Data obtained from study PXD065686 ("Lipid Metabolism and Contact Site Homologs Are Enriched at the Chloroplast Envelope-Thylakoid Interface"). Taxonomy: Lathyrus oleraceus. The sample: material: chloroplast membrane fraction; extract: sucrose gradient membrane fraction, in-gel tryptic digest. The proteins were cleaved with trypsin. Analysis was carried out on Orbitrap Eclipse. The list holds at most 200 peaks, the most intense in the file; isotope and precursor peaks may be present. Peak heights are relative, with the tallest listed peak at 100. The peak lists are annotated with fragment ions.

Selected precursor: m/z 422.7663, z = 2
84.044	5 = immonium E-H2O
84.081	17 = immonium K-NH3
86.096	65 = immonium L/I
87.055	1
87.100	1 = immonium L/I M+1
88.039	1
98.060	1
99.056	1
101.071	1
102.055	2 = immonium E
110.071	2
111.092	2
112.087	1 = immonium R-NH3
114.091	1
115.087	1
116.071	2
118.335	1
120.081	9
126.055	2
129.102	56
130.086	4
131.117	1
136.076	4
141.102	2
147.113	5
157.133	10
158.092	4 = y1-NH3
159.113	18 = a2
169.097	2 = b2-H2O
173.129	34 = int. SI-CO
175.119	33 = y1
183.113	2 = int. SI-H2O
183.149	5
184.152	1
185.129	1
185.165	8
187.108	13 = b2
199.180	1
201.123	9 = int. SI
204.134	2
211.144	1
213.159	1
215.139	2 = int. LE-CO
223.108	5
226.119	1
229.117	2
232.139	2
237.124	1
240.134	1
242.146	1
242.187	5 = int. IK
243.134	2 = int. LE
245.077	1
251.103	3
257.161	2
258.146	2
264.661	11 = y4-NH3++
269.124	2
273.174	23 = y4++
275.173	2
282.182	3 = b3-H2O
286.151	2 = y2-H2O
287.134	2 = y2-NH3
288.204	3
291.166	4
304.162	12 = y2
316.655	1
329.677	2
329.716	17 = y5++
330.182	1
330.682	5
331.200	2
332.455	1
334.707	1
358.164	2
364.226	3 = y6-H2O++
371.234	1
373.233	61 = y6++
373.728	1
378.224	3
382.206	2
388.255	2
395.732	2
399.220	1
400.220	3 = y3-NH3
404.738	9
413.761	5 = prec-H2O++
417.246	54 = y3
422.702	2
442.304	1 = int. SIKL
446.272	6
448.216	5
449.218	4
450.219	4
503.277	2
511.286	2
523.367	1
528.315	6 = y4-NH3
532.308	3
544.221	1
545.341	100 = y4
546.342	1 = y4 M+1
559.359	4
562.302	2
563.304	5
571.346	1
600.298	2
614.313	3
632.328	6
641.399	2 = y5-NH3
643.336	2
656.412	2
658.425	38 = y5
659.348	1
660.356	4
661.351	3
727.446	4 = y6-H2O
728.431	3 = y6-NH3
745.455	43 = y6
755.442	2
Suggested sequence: VSIKLER
Estimated confidence: almost certain
Could also be: none close
Modified residues: none
Formula: C37H69N11O11
Monoisotopic mass: 843.5178 Da
Explained intensity: 70%
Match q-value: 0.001